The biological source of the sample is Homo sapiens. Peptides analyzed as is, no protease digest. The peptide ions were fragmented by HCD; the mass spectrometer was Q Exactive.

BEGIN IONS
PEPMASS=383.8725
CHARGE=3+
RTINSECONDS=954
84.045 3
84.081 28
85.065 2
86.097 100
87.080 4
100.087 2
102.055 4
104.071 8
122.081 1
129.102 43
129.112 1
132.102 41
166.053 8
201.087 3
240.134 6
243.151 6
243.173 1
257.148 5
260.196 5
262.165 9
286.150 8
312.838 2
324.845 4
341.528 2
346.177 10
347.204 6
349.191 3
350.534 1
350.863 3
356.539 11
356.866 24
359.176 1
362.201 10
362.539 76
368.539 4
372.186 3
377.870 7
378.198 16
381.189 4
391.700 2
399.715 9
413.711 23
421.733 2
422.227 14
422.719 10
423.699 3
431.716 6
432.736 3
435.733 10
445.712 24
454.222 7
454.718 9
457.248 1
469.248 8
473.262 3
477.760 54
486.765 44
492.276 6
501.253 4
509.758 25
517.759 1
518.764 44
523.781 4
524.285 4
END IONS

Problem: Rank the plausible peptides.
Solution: REARM[Oxidation]TEKL
How sure: 0.99

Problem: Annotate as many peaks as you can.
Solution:
132.102	y1
260.196	y2
432.736	y7^2
286.150	b2
257.148	b4^2
381.189	b6^2
445.712	b7^2
509.758	b8^2
243.173	y2-NH3
473.262	y4-NH3
372.186	b6-H2O^2
129.112	a1
362.539	parent-CH4SO^3
377.870	parent-H2O^3
378.198	parent-NH3^3
84.045	E-H2O immonium
84.081	K-NH3 immonium
86.097	L/I immonium
102.055	E immonium

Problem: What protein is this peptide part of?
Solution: SWI/SNF-related matrix-associated actin-dependent regulator of chromatin subfamily A member 2 (SMARCA2, P51531), residues 424 to 432.

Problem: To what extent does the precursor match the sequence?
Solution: The calculated m/z equals 383.8730; accordingly, the error equals -1.3 ppm.